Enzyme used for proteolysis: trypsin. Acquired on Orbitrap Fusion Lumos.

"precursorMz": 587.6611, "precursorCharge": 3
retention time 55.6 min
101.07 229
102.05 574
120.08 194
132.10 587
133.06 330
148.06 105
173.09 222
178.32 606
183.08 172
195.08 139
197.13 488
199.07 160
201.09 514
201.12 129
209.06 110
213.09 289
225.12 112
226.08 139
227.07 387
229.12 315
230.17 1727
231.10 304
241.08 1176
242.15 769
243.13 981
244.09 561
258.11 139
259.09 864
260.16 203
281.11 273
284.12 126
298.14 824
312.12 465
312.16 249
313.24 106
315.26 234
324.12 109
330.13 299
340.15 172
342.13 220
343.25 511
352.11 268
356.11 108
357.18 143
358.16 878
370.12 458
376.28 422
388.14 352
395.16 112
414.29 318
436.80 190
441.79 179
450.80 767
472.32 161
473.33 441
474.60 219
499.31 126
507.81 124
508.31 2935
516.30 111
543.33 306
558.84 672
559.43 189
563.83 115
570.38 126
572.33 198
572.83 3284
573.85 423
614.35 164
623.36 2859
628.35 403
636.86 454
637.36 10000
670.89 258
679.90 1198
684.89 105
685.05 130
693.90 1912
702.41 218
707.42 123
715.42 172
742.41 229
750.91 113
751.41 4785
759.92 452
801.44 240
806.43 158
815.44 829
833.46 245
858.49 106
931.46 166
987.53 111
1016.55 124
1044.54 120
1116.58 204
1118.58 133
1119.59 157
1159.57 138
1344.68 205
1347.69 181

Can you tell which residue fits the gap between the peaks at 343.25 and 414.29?
Observed difference: 71.04. Matching residue: alanine (A). Residue mass: 71.04.

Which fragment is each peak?
132.10 = y(1), 260.16 = y(2), 1347.69 = y(9), 343.25 = b(1), 414.29 = b(2), 543.33 = b(3), 450.80 = b(4)^2, 508.31 = b(5)^2, 572.83 = b(6)^2, 637.36 = b(7)^2, 693.90 = b(8)^2, 751.41 = b(9)^2, 815.44 = b(10)^2, 242.15 = y(2)-H2O, 243.13 = y(2)-NH3, 357.18 = y(3)-H2O, 358.16 = y(3)-NH3, 441.79 = b(4)-H2O^2, 499.31 = b(5)-H2O^2, 563.83 = b(6)-H2O^2, 628.35 = b(7)-H2O^2, 684.89 = b(8)-H2O^2, 742.41 = b(9)-H2O^2, 806.43 = b(10)-H2O^2, 315.26 = a(1), 173.09 = internal AE-CO, 183.08 = internal AE-H2O, 201.09 = internal AE, 201.12 = internal ID-CO, 229.12 = internal ID, 231.10 = internal EE-CO, 241.08 = internal EE-H2O, 244.09 = internal DQ, 259.09 = internal EE, 101.07 = imm(Q), 102.05 = imm(E), 230.17 = whole tag

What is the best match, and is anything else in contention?
[+229.1629]-IAEK[+229.1629]DEEIDQL (0.99)

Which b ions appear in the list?
b1, b2, b3, b4, b5, b6, b7, b8, b9 and b10.

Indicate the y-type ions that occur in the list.
y1, y2 and y9.

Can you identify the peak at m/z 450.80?
The ion b(4)^2 accounts for m/z 450.80: the first 4 residues (IAEK), charge 2+.